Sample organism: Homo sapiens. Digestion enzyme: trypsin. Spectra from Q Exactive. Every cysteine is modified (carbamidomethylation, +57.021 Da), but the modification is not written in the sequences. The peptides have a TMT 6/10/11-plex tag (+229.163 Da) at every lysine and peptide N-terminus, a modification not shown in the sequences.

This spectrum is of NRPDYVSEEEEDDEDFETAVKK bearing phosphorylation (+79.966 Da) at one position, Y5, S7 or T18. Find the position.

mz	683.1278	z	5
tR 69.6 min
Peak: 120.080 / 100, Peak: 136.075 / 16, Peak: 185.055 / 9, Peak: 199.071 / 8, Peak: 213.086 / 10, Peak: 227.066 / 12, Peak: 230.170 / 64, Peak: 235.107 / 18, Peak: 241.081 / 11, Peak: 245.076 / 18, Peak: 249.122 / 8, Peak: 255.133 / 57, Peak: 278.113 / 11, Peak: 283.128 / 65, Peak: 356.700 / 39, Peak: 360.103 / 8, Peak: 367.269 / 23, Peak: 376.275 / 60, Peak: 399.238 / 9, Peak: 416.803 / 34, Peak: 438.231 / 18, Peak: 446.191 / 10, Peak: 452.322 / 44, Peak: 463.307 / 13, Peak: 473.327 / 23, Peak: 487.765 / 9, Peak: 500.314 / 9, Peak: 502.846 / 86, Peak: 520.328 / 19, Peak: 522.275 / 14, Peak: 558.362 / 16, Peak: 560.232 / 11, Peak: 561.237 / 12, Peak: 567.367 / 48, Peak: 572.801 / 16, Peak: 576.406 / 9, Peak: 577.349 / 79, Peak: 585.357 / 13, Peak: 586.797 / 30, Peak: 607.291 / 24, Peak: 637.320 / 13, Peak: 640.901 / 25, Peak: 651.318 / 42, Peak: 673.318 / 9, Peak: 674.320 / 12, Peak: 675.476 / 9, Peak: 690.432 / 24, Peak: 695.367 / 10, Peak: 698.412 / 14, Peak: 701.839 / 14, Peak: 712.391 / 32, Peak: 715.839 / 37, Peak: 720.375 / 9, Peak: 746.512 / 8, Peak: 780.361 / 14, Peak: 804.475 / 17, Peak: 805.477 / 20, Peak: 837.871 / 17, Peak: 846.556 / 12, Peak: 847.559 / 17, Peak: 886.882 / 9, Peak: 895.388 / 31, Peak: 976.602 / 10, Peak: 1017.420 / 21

Judged by b5++ at 438.231 and b6++ at 487.765, the fit is to S7 and not to Y5. ion(s): y5++ at 502.846, y6++ at 567.367 and y7++ at 640.901 | fits: S7 | does not fit: T18. The modification is placed on S7, which gives NRPDYVS[Phospho]EEEEDDEDFETAVKK.

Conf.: 99%
Peaks accounted for: immonium F (120.080), immonium Y (136.075), internal PD (213.086), internal ED-H2O (227.066), tag ion (230.170), internal ED (245.076), b4++ (356.700), internal EDD (360.103), y2++ (367.269), y1+ (376.275), y3++ (416.803), b5++ (438.231), y4++ (452.322), b6++ (487.765), b2+ (500.314), y5++ (502.846), b7-H3PO4++ (522.275), y6-H2O++ (558.362), y6++ (567.367), b8-H3PO4++ (586.797), y7++ (640.901), b9-H3PO4++ (651.318), b4-NH3+ (695.367), y8++ (698.412), b4+ (712.391), b10-H3PO4++ (715.839), b11-H3PO4++ (780.361), b12-H3PO4++ (837.871), b13-H3PO4++ (895.388), b15-H3PO4++ (1017.420)